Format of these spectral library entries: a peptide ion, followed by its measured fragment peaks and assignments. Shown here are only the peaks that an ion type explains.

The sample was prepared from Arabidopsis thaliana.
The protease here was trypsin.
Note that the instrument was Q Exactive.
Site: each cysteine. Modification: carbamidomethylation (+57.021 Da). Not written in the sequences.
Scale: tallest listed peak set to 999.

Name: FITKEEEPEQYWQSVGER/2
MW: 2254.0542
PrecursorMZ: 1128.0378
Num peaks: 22
460.25 13 y4
516.23 12 int KEEE
601.34 32 b5-H2O
675.35 39 y6
730.37 14 b6-H2O
748.39 41 b6
861.42 56 y7
877.43 105 b7
947.44 70 y15^2
997.96 97 y16^2
1024.49 58 y8
1119.53 60 p-NH3^2
1152.54 61 y9
1281.59 31 y10
1378.64 999 y11
1507.69 253 y12
1618.71 32 y13-H2O
1636.73 417 y13
1747.76 100 y14-H2O
1765.77 484 y14
1893.86 142 y15
1994.91 121 y16
Probability correct: 99%